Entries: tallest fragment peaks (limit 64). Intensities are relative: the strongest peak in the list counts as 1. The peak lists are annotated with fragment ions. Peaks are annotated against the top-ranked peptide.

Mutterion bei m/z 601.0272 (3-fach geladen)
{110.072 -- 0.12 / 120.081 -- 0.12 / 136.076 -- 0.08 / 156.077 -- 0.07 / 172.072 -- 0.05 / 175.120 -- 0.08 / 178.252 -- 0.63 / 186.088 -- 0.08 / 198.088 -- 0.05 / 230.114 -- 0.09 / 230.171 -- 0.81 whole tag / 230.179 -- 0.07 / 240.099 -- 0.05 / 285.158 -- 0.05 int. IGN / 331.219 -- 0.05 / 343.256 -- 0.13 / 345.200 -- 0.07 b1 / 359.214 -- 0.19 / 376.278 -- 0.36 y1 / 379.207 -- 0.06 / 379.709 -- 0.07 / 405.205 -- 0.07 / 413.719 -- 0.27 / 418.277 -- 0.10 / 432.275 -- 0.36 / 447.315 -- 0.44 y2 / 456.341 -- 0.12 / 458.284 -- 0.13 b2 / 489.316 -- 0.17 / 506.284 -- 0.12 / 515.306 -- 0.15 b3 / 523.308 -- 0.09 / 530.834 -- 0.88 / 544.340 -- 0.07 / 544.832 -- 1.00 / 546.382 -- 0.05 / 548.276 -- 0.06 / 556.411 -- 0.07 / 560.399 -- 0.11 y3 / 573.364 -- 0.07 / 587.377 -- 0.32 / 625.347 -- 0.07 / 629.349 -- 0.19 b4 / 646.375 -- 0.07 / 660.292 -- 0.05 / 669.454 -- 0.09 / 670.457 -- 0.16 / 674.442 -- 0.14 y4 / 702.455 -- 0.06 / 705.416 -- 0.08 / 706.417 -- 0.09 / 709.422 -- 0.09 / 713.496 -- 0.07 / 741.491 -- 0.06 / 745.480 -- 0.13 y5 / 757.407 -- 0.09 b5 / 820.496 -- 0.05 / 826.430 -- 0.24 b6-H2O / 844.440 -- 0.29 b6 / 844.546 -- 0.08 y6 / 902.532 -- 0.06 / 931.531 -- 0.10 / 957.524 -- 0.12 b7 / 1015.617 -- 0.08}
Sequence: (+229.16)-DIGNQSIVANLAK(+229.16)
Estimated confidence: 0.99
Modifications: a TMT 6/10/11-plex tag on the N-terminus and a TMT 6/10/11-plex tag on K13
Monoisotopic mass: 1800.0511 Da
Mass error: +4.8 ppm
Matched intensity: 33%
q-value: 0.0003
Species: Desulfitobacterium hafniense
Neutral mass: 1800.060 Da
Order not fixed by the main ion series: none

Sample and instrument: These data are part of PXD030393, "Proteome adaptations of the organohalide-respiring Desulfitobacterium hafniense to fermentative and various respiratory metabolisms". Species of origin: Desulfitobacterium hafniense DCB-2. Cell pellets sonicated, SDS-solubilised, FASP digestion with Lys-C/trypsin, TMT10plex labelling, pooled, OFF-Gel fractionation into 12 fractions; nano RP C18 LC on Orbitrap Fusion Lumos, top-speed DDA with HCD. Experimental condition: strain: DCB-2; material: cells; extract: OFF-Gel peptide fraction; fraction: 03. The peptides come from proteins digested with trypsin. Fragment spectra were generated by HCD and measured on Orbitrap Fusion Lumos.